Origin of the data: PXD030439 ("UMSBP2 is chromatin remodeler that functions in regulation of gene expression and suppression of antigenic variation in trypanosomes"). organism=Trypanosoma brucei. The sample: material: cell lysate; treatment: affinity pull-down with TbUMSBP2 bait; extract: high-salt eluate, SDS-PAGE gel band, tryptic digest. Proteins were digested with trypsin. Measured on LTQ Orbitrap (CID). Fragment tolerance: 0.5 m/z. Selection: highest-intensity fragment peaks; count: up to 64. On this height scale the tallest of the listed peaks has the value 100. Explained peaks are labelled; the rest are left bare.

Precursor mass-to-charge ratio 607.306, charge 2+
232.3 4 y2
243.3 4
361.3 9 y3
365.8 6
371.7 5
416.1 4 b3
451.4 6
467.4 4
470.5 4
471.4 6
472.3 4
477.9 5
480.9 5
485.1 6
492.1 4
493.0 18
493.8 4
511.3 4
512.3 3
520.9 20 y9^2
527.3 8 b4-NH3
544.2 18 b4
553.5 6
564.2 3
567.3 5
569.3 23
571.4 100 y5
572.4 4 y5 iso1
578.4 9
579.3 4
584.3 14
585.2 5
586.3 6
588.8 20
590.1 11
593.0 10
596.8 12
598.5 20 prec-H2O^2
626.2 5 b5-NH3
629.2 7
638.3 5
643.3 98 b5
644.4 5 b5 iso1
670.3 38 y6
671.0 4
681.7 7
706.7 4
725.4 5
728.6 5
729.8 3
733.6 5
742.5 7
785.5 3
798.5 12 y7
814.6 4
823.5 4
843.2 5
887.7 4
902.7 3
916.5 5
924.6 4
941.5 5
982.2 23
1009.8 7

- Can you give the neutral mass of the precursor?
  M = (m/z − 1.00728) × 2 = 1212.597 Da.

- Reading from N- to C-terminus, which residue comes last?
  R, that is, arginine.

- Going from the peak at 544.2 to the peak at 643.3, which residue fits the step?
  The two peaks differ by 99.1; this matches valine (V), residue mass 99.1.

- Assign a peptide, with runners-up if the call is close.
  1. [Acetyl]-MNQQVPIEGR (confident, 99%)

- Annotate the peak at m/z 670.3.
  The peak at m/z 670.3 comes from y6, that is, the last 6 residues (VPIEGR), charge 1+.

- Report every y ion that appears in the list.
  y2, y3, y5, y6, y7 and y9.

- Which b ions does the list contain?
  b3, b4 and b5.

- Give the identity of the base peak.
  The peak at m/z 571.4 is y5: the last 5 residues (PIEGR), charge 1+.